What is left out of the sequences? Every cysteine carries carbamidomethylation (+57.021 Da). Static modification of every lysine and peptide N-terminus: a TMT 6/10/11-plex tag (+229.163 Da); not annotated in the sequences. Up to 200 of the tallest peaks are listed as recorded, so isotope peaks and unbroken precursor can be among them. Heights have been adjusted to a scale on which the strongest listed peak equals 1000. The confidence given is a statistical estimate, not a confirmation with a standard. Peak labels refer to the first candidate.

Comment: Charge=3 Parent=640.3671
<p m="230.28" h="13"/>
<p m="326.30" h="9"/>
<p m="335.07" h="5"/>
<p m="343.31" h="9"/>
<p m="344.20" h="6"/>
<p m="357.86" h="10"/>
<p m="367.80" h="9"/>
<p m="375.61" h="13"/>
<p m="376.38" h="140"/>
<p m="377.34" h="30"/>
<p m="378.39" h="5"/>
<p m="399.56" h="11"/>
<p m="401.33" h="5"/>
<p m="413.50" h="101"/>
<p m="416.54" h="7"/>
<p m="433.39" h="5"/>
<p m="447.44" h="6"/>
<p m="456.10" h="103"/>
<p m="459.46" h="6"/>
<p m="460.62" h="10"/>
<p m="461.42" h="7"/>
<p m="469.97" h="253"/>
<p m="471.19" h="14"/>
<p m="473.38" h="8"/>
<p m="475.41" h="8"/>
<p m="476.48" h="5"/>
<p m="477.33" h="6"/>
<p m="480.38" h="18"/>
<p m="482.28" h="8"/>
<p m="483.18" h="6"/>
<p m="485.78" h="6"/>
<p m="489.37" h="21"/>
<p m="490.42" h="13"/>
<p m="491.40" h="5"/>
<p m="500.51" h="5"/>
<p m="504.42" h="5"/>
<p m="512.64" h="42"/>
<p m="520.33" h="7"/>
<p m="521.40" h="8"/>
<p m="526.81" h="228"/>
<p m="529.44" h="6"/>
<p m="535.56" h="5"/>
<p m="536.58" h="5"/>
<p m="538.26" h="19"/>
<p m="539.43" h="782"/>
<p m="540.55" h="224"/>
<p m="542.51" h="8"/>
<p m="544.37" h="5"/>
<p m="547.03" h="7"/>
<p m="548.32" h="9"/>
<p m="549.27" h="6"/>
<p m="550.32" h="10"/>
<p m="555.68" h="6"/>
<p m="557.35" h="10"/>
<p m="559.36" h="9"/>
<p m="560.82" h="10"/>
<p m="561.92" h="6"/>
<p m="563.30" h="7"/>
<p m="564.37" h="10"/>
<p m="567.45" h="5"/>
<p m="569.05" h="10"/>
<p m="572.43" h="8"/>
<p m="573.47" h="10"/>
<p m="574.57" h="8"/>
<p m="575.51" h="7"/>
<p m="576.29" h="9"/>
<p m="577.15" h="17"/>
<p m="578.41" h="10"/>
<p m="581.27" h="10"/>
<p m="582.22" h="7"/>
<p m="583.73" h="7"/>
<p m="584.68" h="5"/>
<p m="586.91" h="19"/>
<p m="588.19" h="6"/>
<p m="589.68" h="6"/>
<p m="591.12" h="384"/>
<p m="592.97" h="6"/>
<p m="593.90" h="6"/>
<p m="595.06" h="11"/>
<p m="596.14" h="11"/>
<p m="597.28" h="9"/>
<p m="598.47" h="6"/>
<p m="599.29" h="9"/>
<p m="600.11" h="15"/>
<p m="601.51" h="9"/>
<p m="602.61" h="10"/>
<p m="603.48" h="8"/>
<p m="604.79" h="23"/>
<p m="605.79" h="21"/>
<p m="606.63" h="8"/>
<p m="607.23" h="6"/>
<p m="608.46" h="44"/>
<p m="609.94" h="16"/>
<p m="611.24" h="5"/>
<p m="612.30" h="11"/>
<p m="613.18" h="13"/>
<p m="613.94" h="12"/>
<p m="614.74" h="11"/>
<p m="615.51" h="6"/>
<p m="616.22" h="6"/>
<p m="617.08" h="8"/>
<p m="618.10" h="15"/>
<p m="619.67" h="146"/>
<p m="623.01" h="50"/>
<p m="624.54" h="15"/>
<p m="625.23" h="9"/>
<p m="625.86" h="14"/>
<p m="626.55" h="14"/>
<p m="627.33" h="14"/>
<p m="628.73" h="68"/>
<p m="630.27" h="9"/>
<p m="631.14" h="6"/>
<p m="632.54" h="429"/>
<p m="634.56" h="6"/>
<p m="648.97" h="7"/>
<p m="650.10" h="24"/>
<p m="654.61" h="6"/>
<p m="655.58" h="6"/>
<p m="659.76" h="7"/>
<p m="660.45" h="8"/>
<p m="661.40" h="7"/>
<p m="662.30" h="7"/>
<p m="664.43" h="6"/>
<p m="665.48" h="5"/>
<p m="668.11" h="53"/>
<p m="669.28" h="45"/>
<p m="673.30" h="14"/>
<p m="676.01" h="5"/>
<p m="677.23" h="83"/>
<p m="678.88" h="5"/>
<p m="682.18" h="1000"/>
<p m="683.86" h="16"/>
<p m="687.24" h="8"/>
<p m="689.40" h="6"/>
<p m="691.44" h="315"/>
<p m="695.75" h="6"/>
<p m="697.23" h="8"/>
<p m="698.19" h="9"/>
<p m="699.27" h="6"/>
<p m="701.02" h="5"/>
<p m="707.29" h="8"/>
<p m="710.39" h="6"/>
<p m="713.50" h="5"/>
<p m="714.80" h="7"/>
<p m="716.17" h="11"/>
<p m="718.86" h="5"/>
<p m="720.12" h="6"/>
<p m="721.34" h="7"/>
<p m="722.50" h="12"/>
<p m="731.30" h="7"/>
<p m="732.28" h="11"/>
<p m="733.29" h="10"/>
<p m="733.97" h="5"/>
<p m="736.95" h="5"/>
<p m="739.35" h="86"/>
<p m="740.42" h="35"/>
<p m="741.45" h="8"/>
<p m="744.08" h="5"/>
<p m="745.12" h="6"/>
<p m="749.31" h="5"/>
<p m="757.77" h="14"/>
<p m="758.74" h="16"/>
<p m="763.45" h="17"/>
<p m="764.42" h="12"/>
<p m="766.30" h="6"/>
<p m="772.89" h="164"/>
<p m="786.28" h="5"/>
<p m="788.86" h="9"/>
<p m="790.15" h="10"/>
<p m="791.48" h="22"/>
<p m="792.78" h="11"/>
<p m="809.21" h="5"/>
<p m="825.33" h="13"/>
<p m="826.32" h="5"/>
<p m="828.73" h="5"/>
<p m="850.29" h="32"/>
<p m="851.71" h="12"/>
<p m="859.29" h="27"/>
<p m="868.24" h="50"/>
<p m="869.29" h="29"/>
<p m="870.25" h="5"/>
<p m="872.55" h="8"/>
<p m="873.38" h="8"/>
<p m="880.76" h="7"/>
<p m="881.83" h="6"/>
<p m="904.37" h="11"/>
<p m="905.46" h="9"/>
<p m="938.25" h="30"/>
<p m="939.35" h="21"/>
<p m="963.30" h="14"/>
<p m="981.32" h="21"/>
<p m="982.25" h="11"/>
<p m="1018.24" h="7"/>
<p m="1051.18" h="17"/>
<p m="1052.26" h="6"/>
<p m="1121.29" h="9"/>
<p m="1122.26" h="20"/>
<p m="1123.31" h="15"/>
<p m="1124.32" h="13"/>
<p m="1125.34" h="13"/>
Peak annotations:
| m/z | ion |
|---|---|
| 376.38 | y1 |
| 377.34 | y1 13C |
| 413.50 | b5++ |
| 469.97 | b6++ |
| 539.43 | y2 |
| 540.55 | y2 13C |
| 591.12 | b8++ |
| 632.54 | b9-H2O++ |
| 682.18 | b10-H2O++ or b10-NH3++ |
| 739.35 | y4 |
| 740.42 | y4 13C |
| 772.89 | b11++ |
| 850.29 | y5-H2O |
| 868.24 | y5 |
| 869.29 | y5 13C |
| 938.25 | b6 |
| 939.35 | b6 13C |
| 981.32 | y6 |
| 982.25 | y6 13C |
Best hit: IHGCQILETVYK (probable)
Calculated monoisotopic mass: 1918.0752 Da | Error: +2.2 ppm | Intensity explained: 58% | Bond coverage: 6 of 11 | Protein: Gamma-tubulin complex component 4 (TUBGCP4, Q9UGJ1) | Location: 148-159 | Protein's organism: Homo sapiens | Residues whose order the peaks leave open: I1-Q5, T9-V10

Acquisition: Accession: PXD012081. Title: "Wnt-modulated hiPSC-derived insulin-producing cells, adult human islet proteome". The material is from Homo sapiens. Proteins were cut into peptides with trypsin. Fragmentation was carried out by CID, with Orbitrap Fusion as the instrument. Fragments were measured at unit resolution, so match them within 0.5 m/z.